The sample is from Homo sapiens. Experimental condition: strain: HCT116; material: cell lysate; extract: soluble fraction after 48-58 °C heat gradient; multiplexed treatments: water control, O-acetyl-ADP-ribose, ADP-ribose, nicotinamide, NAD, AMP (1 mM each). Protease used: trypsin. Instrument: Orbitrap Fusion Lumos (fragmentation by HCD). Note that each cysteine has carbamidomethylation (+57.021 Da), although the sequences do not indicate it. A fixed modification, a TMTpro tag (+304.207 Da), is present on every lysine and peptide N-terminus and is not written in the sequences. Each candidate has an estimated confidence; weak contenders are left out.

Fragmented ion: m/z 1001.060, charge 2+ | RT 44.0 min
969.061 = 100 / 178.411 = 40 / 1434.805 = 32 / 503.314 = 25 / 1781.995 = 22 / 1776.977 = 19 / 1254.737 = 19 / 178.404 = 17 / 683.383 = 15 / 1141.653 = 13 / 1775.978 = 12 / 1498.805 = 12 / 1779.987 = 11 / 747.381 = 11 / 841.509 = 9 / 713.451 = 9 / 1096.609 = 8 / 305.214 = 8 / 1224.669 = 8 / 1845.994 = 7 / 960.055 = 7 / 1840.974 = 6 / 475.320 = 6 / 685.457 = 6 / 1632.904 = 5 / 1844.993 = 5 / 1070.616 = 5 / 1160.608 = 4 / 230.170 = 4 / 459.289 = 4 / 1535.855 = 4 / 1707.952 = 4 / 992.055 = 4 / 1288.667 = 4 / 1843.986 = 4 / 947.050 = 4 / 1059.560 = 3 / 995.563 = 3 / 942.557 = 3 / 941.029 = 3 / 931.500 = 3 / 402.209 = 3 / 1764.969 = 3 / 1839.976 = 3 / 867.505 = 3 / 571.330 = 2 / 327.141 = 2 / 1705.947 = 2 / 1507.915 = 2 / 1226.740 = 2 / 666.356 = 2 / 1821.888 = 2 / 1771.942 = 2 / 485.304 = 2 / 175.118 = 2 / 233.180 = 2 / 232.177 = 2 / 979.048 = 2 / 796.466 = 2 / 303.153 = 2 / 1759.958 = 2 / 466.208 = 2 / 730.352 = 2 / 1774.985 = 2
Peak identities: 175.12 is y1 | 466.21 is y4 | 747.38 is y7 | 931.50 is y9 | 1059.56 is y10 | 1160.61 is y11 | 1288.67 is y12 | 1498.81 is y14 | 503.31 is b2 | 713.45 is b4 | 841.51 is b5 | 942.56 is b6 | 1070.62 is b7 | 1141.65 is b8 | 1254.74 is b9 | 402.21 is y4-64 | 683.38 is y7-64 | 730.35 is y7-17 | 796.47 is y8-64 | 867.51 is y9-64 | 995.56 is y10-64 | 1096.61 is y11-64 | 1224.67 is y12-64 | 1434.81 is y14-64 | 1535.86 is y15-64 | 485.30 is b2-18 | 475.32 is a2 | 685.46 is a4 | 1226.74 is a9 | 969.06 is parent-64^2+ | 992.06 is parent-18^2+ | 305.21 is whole tag
Candidates:
1. PTPIQTQAIPAIM(+15.99)SGR (confident)
Molecular formula: C81[13C]7H150N22[15N]2O26S
Cleavages seen: 9 of 15
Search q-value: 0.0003
Species: Homo sapiens